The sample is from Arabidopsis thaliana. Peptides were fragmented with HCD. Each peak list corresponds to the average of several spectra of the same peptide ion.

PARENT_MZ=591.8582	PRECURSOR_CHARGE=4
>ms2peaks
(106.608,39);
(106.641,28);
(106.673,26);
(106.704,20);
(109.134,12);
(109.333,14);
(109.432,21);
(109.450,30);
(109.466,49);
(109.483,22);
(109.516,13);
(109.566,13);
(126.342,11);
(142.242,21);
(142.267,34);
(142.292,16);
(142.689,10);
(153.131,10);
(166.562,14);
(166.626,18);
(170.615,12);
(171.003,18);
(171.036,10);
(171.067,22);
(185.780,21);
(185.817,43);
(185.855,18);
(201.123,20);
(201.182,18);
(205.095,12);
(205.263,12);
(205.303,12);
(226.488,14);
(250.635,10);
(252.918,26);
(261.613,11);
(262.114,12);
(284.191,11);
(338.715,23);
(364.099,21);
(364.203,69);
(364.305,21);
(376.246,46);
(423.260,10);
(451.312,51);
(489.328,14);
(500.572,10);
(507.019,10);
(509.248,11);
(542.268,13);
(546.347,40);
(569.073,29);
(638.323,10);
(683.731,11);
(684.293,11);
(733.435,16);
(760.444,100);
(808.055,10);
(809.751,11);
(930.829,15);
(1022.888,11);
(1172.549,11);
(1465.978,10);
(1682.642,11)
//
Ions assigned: internal-GFG (262.114) | internal-AVL (284.191) | y3(2+) (338.715) | b1 (376.246) | y1 (451.312) | b2 (489.328) | b3 (546.347) | y4 (733.435) | b5 (760.444)
Candidate: (+304.21)-ALGVDILTGFGAVLGPQK(+304.21), 90%
Elemental formula: C95[13C]14H182N26[15N]2O29 | Theoretical neutral mass: 2363.4038 Da | Intensity explained: 24% | Cleavages seen: 7 of 17